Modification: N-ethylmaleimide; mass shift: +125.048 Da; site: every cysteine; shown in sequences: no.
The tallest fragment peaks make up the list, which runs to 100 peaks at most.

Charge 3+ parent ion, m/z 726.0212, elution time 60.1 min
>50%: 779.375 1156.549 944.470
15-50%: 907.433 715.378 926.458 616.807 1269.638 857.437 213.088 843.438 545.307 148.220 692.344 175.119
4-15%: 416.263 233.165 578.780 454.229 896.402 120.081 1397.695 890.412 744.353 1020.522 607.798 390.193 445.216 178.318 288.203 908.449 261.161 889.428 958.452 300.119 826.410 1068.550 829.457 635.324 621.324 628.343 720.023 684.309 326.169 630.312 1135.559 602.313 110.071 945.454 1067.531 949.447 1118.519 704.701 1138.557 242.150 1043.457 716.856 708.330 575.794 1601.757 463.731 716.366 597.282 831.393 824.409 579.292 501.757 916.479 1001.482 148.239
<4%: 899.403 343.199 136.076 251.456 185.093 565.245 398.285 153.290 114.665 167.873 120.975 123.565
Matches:
1) IFTMHGGLSPDLQSM[Oxidation]EQIR | very high, 99%
Modified residues: oxidation on M15 | Monoisotopic mass: 2175.0453 Da | Matched intensity: 80% | Backbone bonds with an ion: 14 of 18 | Observed mass: 2175.042 Da | Order not fixed by the main ion series: I1-F2, T3-H5
Identified fragments:
175.119,y1
288.203,y2
416.263,y3
545.307,y4
692.344,y5
779.375,y6
390.193,y6++
907.433,y7
1020.522,y8
1135.559,y9
616.807,y10++
716.856,y12++
958.452,y17++
261.161,b2
630.312,b5
744.353,b7
857.437,b8
944.470,b9
1156.549,b11
578.780,b11++
1269.638,b12
635.324,b12++
1397.695,b13
1001.482,b18++
628.343,y5-CH4SO
715.378,y6-CH4SO
843.438,y7-CH4SO
889.428,y7-H2O
890.412,y7-NH3
445.216,y7-H2O++
501.757,y8-H2O++
1118.519,y9-NH3
607.798,y10-H2O++
949.447,y17-H2O++
926.458,b9-H2O
463.731,b9-H2O++
233.165,a2
602.313,a5
916.479,a9
720.023,prec-H2O+++
185.093,internal-SP
213.088,internal-PD
242.150,internal-LQ
300.119,internal-SPD
454.229,internal-PDLQ
110.071,immonium H
120.081,immonium F

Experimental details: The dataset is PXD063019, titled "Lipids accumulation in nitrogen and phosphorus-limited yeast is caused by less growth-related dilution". Organisms in this study: Yarrowia lipolytica and Rhodotorula toruloides. Sample details: strain: IFO0880; material: cells; method: label-free data-dependent acquisition, Orbitrap Fusion Lumos. Peptides were generated by digestion with trypsin. Precursor fragmentation: HCD.